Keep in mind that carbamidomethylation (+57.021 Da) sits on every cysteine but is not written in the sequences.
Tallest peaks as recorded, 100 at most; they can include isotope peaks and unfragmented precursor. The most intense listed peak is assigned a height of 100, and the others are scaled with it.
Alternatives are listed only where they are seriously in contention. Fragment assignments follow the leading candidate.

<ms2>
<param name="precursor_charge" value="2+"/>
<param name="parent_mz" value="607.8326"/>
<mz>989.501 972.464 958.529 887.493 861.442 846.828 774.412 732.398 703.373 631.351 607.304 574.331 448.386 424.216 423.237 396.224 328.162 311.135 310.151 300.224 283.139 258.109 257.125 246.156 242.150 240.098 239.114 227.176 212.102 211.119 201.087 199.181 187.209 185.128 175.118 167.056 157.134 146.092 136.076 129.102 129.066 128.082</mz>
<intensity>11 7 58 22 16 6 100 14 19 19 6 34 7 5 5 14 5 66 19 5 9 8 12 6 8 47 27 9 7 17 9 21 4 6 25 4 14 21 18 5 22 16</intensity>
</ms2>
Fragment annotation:
mz,ion
157.134,internal AI-CO
175.118,y1
185.128,internal AI
201.087,internal AE
239.114,b2-H2O
240.098,b2-NH3
257.125,b2
310.151,b3-H2O
311.135,b3-NH3
328.162,b3
423.237,b4-H2O
424.216,b4-NH3
574.331,y5
703.373,y6
774.412,y7
887.493,y8
958.529,y9
Sequence: QQAIAEATQVR (confidence 0.90)
Modified residues: none
Theoretical neutral mass: 1213.6415 Da
Share of listed intensity explained: 63%
Taxon: Synechococcus elongatus
Precursor neutral mass: 1213.651 Da
Residues whose order the peaks leave open: A7-V10

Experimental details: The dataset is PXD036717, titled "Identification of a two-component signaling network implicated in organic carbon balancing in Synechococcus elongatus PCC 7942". The analysed material came from Synechococcus elongatus PCC 7942 = FACHB-805. Conditions of this sample: strain: PCC 7942; material: cells; genotype: sucrose export strain (CscB-SPS); extract: streptavidin-enriched biotinylated proteins; comparison: ManS-APEX2 bait versus parent strain without fusion. Proteolysis: trypsin. The peptides were measured on Q Exactive. Peaks come from MaxQuant's processed lists, in which most multiply charged fragments are given as 1+.